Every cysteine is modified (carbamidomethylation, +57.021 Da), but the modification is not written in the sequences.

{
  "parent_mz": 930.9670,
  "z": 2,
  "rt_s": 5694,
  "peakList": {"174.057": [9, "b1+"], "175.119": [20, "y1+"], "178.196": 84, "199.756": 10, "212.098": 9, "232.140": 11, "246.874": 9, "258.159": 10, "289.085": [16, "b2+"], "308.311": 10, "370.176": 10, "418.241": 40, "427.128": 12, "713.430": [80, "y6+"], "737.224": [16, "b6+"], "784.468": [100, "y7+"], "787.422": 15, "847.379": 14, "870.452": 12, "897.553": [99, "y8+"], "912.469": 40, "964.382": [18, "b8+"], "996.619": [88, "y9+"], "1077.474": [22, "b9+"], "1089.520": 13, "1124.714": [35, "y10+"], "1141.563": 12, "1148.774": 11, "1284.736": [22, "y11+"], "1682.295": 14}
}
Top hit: [Acetyl]-MDSSNCKVIAPLLSQR
Conf.: 99%
Mods: acetylation on the N-terminus
Formula: C77H133N23O26S2
Calculated monoisotopic mass: 1859.9234 Da
Error: -2.1 ppm
Matched intensity: 61%
Bonds covered: 9 of 15
Protein: Inward rectifier potassium channel 13 (KCNJ13, O60928)
Location: 1-16
Organism: Homo sapiens

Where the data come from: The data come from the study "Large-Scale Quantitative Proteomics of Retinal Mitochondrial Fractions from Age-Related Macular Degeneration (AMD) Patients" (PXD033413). This sample is of Homo sapiens origin. Experimental condition: material: retinal pigment epithelium, organelle-enriched fraction; clinical group: no AMD (Minnesota Grading System stage 1). Digest: trypsin. Mass spectrometer used: Orbitrap Fusion Lumos.